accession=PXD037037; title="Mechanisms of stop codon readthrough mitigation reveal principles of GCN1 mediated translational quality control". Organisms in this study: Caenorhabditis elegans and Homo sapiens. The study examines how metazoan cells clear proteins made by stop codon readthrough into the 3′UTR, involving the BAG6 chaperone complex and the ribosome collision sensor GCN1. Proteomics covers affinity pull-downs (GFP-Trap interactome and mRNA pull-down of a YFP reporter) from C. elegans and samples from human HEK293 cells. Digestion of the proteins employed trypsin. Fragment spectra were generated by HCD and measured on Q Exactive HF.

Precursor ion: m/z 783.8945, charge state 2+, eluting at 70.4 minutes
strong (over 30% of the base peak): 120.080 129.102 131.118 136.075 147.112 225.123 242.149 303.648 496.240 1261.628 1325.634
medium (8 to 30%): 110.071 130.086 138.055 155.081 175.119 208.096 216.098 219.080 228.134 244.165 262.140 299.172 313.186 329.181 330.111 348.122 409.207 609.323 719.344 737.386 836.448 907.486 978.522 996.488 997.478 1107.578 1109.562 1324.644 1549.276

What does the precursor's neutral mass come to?
The expression (m/z − 1.00728) × 2 evaluates to 1565.774 Da.

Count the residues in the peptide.
It has 14 residues.

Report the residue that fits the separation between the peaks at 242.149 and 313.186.
That is a gap of 71.037, so it matches alanine (A) (residue mass 71.037).

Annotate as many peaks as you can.
y1 (147.112) | y2 (262.140) | y3 (409.207) | y4 (496.240) | y5 (609.323) | y6 (737.386) | y7 (836.448) | y8 (907.486) | y9 (978.522) | y12 (1325.634) | b2 (242.149) | b3 (313.186) | y1-H2O (129.102) | y1-NH3 (130.086) | b2-NH3 (225.123) | internal AM[Oxidation] (219.080) | internal VQ (228.134) | internal AVQ (299.172) | internal QLS (329.181) | internal AM[Oxidation]E-H2O (330.111) | internal AM[Oxidation]E (348.122) | F immonium (120.080)

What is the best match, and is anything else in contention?
IQAM[Oxidation]EAAVQLSFDK
Conf.: 0.99

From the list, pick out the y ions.
y1, y2, y3, y4, y5, y6, y7, y8, y9 and y12.

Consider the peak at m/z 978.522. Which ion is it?
Assignment for m/z 978.522: y9, i.e. the last 9 residues (AAVQLSFDK), charge 1+.

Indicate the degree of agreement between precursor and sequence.
Calculation gives m/z 783.8952, hence an error of -1.0 ppm.

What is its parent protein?
Gem-associated protein 8 (GEMIN8, Q9NWZ8, Homo sapiens), residues 212 to 225.